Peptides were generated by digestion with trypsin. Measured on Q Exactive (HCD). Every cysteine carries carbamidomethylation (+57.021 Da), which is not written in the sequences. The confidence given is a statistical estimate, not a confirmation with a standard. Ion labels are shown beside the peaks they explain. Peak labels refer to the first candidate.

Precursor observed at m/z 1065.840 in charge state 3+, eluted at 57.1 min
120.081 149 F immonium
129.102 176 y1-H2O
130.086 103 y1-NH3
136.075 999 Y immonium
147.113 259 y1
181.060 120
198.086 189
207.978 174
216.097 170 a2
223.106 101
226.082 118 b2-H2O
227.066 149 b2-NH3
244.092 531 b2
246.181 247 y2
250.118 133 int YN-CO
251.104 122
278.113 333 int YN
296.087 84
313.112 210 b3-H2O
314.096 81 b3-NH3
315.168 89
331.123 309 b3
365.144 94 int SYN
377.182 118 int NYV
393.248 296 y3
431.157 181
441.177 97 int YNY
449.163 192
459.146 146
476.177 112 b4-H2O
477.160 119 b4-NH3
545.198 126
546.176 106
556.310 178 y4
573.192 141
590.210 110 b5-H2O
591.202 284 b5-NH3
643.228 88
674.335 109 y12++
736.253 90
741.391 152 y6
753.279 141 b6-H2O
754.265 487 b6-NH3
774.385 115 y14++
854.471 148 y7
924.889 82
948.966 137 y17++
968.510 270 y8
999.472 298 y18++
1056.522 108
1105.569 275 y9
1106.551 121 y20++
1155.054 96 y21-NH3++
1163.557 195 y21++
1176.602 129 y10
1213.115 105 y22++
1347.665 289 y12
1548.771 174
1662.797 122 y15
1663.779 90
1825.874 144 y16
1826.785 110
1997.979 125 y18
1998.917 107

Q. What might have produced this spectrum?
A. QDSYNYVNTITAYDSLGNAHNINAYFVK
Certainty: 99%